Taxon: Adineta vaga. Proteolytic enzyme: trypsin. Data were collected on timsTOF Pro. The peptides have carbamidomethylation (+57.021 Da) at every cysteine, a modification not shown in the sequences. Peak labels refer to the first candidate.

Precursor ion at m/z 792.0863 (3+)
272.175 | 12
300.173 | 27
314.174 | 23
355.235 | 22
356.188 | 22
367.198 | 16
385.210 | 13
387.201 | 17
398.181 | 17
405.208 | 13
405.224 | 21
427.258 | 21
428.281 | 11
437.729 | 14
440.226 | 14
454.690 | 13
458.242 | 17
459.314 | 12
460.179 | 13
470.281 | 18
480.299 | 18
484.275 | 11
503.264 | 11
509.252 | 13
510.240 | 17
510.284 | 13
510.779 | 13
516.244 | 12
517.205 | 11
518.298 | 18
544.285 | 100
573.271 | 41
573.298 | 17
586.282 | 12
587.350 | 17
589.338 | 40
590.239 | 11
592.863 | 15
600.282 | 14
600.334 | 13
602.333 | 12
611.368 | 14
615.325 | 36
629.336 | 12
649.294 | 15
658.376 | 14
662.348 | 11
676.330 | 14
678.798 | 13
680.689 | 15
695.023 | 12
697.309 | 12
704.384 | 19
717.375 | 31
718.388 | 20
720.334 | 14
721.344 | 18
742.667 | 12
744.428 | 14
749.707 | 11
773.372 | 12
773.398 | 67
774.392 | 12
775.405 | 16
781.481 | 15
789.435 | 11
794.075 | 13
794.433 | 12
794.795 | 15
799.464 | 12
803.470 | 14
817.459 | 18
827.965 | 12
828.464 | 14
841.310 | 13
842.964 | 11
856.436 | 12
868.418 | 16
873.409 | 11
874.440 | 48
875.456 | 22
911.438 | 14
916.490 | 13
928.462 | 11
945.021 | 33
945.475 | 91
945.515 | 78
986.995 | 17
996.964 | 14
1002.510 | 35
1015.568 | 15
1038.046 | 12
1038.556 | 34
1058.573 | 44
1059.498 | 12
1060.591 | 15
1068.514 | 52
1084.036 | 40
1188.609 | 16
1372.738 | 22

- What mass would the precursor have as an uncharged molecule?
  Evaluating 3 × (m/z − 1.00728) gives 2373.237 Da.

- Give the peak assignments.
  * 544.285 = y4
* 615.325 = y5
* 773.398 = y7
* 387.201 = y7++
* 874.440 = y8
* 437.729 = y8++
* 945.475 = y9
* 1058.573 = y10
* 799.464 = y15++
* 827.965 = y16++
* 945.021 = y18++
* 1038.046 = y19++
* 573.271 = b5
* 720.334 = b6
* 856.436 = y8-H2O
* 928.462 = y9-NH3
* 314.174 = AIE internal
* 355.235 = GILA internal
* 398.181 = PYH internal
* 427.258 = LAIE internal
* 828.464 = y16++ 13C

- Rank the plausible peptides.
  1. ADIWSFGILAIELATGTAPYHK - 0.99

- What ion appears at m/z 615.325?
  At m/z 615.325: y5, corresponding to the last 5 residues (APYHK), charge 1+.

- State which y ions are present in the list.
  y4, y5, y7, y8, y9, y10, y15, y16, y18 and y19.